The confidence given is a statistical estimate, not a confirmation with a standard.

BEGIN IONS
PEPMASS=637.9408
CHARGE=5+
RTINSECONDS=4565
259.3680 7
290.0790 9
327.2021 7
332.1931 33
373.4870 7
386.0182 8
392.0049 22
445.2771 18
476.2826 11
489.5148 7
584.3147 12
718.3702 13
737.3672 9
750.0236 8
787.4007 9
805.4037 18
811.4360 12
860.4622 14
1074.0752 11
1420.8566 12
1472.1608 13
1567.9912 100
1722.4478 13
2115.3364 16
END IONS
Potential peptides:
1) IAERYNIC[Carbamidomethyl]HLSTGDILRAIIASGSELGQK - 60%
2) none of these - 40%
Neutral mass: 3184.668 Da
Fragment ions: {"332.1931": "y3+", "445.2771": "y4+", "718.3702": "y7+", "787.4007": "y8-H2O+", "805.4037": "y8+", "860.4622": "b7+"}

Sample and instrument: The sample was prepared from Schistosoma mansoni. Conditions of this sample: material: esophageal fragment; time: adult, 45 days after mouse infection. Digestion was done with trypsin.